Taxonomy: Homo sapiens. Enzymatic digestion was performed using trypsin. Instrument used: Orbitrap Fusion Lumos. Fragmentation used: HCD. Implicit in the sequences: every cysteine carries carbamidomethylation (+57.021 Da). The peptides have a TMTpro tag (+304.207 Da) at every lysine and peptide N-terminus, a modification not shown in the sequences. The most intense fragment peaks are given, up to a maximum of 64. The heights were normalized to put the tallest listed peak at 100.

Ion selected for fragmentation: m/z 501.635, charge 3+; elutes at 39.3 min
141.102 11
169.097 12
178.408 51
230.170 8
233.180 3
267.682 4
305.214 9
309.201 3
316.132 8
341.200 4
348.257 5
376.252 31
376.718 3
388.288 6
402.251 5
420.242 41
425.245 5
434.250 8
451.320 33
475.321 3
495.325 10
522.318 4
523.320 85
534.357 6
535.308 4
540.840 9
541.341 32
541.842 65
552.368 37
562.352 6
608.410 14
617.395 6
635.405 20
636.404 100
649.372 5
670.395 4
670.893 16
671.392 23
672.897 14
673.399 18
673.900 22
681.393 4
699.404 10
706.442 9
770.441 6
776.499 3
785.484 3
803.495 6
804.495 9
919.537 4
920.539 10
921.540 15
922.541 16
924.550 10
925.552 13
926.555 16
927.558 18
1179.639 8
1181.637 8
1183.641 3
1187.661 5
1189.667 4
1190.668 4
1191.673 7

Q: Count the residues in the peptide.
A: 8 amino acid residues.

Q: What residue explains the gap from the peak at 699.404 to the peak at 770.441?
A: The residue matching the gap of 71.037 is alanine (A), residue mass 71.037.

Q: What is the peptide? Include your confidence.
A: {"AFLPAM[Oxidation]TK": "99%"}

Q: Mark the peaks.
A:
- 451.320: y1 +K
- 552.368: y2 +T
- 699.404: y3 +M[Oxidation]
- 770.441: y4 +A
- 434.250: y5(2+) +P
- 376.252: b1 +A
- 523.320: b2 +F
- 636.404: b3 +L
- 804.495: b5 +PA
- 534.357: y2-H2O
- 267.682: y2-H2O(2+)
- 635.405: y3-CH4SO
- 681.393: y3-H2O
- 341.200: y3-H2O(2+)
- 706.442: y4-CH4SO
- 376.718: y4-H2O(2+)
- 803.495: y5-CH4SO
- 402.251: y5-CH4SO(2+)
- 425.245: y5-H2O(2+)
- 348.257: a1
- 495.325: a2
- 608.410: a3
- 776.499: a5
- 316.132: int(PAM[Oxidation])
- 305.214: whole tag

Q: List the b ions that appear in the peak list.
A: b1, b2, b3 and b5.

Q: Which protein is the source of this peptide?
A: Estradiol 17-beta-dehydrogenase 11 (HSD17B11, Q8NBQ5), residues 154 to 161.

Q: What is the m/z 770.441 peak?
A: The peak at m/z 770.441 is assigned to y4, which represents the last 4 residues (AMTK), charge 1+.